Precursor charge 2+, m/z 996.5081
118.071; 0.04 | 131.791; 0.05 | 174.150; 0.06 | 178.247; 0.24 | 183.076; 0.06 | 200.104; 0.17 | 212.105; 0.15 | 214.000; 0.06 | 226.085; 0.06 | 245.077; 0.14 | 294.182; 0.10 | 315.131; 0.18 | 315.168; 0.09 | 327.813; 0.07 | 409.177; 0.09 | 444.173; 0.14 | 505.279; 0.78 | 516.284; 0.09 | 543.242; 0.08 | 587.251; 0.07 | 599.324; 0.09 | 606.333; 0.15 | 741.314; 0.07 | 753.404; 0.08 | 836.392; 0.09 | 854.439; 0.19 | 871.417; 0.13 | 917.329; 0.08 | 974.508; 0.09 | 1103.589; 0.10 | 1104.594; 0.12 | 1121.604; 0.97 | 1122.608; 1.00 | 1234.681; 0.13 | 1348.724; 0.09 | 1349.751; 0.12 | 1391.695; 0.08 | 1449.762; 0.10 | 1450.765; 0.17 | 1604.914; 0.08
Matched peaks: 183.076: b2-NH3+, 200.104: b2+, 212.105: PN internal, 245.077: DE internal, 294.182: y2+, 315.131: b3+, 315.168: VTN internal, 444.173: b4+, 505.279: y4+, 516.284: PGLTF internal, 543.242: b5+, 606.333: y5+, 741.314: b7-NH3+, 753.404: y6+, 854.439: y7+, 871.417: b8+, 1103.589: y10-H2O+, 1104.594: y10-H2O+ 13C, 1121.604: y10+, 1122.608: y10+ 13C, 1234.681: y11+, 1348.724: y12+, 1449.762: y13+, 1450.765: y13+ 13C
Candidate peptides:
#1 AQDEVTNLPGLTFTPNFK | firm
Modified residues: none
Elemental formula: C90H138N22O29
Error: +0.8 ppm
Share of listed intensity explained: 80%
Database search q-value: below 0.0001
Protein match: Carboxypeptidase (ctsa-2, Q94269)
Measured neutral mass: 1991.002 Da

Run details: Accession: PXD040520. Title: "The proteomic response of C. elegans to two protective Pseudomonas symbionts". The analysed material came from Caenorhabditis elegans. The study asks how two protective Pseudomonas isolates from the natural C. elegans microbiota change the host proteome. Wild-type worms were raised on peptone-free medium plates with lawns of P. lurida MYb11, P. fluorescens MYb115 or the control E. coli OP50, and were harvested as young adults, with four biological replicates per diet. Proteins were proteolysed with trypsin. MS instrument: Orbitrap Fusion Lumos | fragmentation: HCD.